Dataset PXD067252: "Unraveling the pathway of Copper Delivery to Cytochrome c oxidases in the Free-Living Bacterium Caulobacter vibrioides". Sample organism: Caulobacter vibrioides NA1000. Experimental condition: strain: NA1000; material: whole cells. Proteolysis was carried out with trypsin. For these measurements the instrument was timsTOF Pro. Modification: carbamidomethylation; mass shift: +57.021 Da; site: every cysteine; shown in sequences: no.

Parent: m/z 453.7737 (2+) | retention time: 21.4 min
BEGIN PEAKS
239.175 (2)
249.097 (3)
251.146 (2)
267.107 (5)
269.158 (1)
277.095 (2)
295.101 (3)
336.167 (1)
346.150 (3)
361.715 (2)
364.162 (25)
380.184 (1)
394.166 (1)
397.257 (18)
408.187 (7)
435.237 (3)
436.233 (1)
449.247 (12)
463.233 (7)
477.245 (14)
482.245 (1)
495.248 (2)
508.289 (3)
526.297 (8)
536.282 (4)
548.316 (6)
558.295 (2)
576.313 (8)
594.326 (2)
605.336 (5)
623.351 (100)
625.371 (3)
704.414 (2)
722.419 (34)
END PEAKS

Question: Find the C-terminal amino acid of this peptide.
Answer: Lysine [K].

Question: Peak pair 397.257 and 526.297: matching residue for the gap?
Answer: Measured gap 129.040 versus residue mass 129.043: a match to glutamate (E).

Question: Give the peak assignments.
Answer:
397.257 y3
526.297 y4
623.351 y5
722.419 y6
361.715 y6++
508.289 y4-H2O
605.336 y5-H2O
704.414 y6-H2O
249.097 int EH-H2O
267.107 int EH
346.150 int PEH-H2O
364.162 int PEH
463.233 int VPEH
477.245 int PEHI

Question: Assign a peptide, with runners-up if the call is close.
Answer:
#1 AIVPEHIK, probability 0.99

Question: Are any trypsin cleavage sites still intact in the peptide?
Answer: No, none.